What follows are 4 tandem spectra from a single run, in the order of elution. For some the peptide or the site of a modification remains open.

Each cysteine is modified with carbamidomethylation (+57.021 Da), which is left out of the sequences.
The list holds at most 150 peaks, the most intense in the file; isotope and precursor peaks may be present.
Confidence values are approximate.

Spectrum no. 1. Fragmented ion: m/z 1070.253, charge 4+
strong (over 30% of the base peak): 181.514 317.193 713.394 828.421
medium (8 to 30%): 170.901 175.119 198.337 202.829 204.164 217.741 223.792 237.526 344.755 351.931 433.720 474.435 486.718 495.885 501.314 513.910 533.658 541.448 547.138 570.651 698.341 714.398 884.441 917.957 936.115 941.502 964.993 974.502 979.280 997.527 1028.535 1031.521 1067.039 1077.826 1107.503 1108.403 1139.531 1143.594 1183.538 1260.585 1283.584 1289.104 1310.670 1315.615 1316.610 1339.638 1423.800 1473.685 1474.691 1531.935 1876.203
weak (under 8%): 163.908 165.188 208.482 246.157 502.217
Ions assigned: nothing assigned
Top hit: none found

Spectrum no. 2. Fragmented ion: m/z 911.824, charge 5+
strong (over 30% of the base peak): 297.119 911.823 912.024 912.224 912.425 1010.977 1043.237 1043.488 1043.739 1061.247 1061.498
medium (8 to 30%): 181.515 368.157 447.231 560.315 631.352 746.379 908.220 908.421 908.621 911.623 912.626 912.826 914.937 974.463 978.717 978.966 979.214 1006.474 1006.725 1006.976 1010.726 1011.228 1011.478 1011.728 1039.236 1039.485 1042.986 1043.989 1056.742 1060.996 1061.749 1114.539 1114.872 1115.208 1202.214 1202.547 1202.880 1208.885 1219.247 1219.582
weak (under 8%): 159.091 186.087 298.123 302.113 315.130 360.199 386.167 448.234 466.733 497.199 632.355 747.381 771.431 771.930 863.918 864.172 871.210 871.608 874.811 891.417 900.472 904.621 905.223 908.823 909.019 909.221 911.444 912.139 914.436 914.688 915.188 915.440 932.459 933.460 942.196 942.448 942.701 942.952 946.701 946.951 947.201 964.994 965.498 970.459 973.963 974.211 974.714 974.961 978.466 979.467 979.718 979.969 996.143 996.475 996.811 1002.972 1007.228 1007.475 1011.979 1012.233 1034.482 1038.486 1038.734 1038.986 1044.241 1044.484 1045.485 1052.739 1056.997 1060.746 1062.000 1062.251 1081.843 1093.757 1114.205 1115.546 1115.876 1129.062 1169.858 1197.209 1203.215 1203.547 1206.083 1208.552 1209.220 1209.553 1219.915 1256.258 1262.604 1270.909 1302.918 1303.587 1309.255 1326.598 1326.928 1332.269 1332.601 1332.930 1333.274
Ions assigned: nothing assigned
Top hit: none found

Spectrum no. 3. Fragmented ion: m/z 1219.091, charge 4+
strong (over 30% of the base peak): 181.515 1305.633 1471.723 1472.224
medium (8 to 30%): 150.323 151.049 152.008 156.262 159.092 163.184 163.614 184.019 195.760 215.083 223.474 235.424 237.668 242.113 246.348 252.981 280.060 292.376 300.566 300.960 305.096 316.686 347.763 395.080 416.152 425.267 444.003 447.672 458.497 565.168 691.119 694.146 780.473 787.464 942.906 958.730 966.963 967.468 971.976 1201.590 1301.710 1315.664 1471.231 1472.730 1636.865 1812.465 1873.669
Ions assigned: nothing assigned
Top hit: unidentified

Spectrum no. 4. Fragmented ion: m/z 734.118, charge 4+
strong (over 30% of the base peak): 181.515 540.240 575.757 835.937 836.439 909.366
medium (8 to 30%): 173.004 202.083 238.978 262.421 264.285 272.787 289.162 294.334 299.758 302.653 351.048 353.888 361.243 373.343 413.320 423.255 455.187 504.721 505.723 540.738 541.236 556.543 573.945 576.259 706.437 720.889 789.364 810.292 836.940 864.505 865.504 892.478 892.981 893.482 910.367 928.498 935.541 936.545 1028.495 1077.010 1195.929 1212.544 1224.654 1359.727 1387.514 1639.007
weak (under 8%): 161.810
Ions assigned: nothing assigned
Top hit: unknown

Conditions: The sample was sourced from Chlamydomonas reinhardtii. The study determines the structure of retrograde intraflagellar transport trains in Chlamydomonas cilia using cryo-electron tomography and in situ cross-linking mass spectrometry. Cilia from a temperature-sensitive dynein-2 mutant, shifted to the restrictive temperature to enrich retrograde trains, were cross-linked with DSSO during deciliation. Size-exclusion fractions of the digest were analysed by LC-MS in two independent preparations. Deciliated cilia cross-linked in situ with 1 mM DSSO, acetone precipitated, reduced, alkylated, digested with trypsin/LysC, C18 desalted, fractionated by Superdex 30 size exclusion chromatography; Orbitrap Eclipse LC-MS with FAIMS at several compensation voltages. Conditions of this sample: strain: CC-4422 (dhc1b-3, mt+); genotype: dhc1b-3 temperature-sensitive dynein-2 heavy chain mutant; material: cilia; treatment: 34 °C for 10 hours, in situ DSSO cross-linking; medium: Tris-acetate-phosphate (TAP); extract: DSSO cross-linked peptides, size exclusion chromatography fraction; fraction: SEC B2. Cleaved with trypsin. MS used: Orbitrap Eclipse.